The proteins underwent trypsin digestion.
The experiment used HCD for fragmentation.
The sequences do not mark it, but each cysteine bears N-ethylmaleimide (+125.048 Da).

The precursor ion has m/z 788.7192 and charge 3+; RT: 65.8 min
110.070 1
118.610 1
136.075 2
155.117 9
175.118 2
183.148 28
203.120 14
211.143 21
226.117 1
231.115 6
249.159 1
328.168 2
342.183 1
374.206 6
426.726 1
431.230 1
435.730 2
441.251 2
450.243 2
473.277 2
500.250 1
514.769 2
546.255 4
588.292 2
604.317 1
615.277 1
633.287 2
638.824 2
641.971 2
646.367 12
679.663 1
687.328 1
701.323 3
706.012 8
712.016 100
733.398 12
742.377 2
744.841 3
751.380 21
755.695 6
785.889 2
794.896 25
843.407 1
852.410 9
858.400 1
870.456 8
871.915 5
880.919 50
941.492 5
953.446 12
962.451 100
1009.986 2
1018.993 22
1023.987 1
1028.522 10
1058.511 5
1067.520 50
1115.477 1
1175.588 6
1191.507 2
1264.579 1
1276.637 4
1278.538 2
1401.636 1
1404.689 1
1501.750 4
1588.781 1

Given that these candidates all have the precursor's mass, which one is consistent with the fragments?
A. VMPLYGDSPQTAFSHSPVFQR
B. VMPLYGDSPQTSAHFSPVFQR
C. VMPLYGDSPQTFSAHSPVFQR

Candidate C.

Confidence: high
Assignments:
110.070 H immonium
136.075 Y immonium
175.118 y1
183.148 int(PL-CO)
203.120 a2
211.143 int(PL)
226.117 int(PQ)
231.115 b2
328.168 b3
342.183 int(MPL)
374.206 int(PLY)
426.726 y7-H2O++
431.230 int(PLYG)
435.730 y7++
441.251 b4
450.243 y3
514.769 y9++
546.255 int(PLYGD)
588.292 y10++
604.317 b5
633.287 int(PLYGDS)
638.824 y11++
646.367 y5
679.663 y18+++
712.016 y19+++
733.398 y6
742.377 y13-H2O++
751.380 y13++
755.695 y20+++
785.889 y14-H2O++
794.896 y14++
843.407 y15-H2O++
852.410 y15++
870.456 y7
871.915 y16-H2O++
880.919 y16++
941.492 y8
953.446 y17-H2O++
962.451 y17++
1009.986 y18-H2O++
1018.993 y18++
1028.522 y9
1058.511 y19-H2O++
1067.520 y19++
1175.588 y10
1276.637 y11
1404.689 y12
1501.750 y13
1588.781 y14